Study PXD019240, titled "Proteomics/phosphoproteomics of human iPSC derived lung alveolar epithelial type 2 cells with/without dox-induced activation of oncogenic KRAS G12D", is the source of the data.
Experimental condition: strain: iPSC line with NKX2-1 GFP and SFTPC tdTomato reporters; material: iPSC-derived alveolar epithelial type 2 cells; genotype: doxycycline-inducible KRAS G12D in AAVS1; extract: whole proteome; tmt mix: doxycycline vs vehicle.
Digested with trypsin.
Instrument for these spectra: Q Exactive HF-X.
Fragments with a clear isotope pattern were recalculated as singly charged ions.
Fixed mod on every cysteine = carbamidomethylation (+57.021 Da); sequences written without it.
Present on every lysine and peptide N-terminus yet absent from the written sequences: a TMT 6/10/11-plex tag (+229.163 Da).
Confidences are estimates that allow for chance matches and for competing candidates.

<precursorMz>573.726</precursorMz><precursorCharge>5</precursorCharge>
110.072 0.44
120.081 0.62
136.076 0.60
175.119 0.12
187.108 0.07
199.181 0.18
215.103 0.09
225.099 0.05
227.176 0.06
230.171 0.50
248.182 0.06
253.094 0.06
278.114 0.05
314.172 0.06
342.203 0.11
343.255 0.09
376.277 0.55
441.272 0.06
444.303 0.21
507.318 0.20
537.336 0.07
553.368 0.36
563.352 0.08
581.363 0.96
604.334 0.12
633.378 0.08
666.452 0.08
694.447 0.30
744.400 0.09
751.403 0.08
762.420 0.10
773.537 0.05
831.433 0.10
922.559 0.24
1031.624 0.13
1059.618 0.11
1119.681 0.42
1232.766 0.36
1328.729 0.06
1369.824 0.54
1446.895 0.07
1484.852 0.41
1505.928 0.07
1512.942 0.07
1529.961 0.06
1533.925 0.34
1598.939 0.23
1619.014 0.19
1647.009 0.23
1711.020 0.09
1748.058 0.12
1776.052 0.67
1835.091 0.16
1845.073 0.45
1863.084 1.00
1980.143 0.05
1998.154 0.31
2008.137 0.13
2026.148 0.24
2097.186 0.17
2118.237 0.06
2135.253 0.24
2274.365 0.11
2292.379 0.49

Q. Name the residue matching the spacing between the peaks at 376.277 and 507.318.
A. The spacing comes out at 131.041. That corresponds to methionine (M), residue mass 131.040.

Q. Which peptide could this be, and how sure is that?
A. DKVSSKNSLESYAFNMK [0.99]

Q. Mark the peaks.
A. 376.277 [y1], 507.318 [y2], 1446.895 [b7], 1533.925 [b8], 1647.009 [b9], 1776.052 [b10], 1863.084 [b11], 2026.148 [b12], 2097.186 [b13], 604.334 [y3-NH3], 751.403 [y4-NH3], 1845.073 [b11-H2O], 2008.137 [b12-H2O], 773.537 [a3], 1505.928 [a8], 1619.014 [a9], 1748.058 [a10], 1835.091 [a11], 1998.154 [a12], 120.081 [Imm-F], 136.076 [Imm-Y], 230.171 [whole tag]